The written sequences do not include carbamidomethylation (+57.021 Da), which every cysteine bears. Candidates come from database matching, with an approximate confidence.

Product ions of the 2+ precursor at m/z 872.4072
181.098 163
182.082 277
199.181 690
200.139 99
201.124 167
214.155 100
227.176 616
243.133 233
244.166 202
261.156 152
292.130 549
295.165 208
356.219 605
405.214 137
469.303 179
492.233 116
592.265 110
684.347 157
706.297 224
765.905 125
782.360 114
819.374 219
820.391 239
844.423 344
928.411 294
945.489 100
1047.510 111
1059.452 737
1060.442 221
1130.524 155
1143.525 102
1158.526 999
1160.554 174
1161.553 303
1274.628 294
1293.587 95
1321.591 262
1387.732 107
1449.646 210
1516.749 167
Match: YNVHGIEDMVYQLY
Posterior probability: 0.99
Molecular formula: C80H114N18O24S | Matched intensity: 35% | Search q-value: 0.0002 | Measured neutral mass: 1742.800 Da | Specificity: one end was not made by the enzyme | Stretches of unproven order: Y1-I6, E7-D8
Fragment matches: 182.082 y1, 295.165 y2, 405.214 y3-H2O, 684.347 b6, 782.360 y13-NH3++, 928.411 b8, 1059.452 b9, 1130.524 a10, 1158.526 b10, 1293.587 a11, 1321.591 b11, 1449.646 b12

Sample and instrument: The study characterises S-adenosylmethionine synthetase (PfSAMS) of Plasmodium falciparum with a conditional knockdown and proximity-dependent biotin identification (BioID). Parasite lines expressing PfSAMS fused to GFP-BirA were biotin-labelled, and biotinylated proteins from schizonts or gametocytes were enriched on streptavidin and compared with controls to define the PfSAMS interaction network. Conditions of this sample: organism: Plasmodium falciparum; strain: NF54; extract: streptavidin pull-down of biotinylated proteins; method: nanoLC-MS/MS Orbitrap Exploris 480 DDA positive mode. The digest was prepared with trypsin. Fragmentation technique: HCD.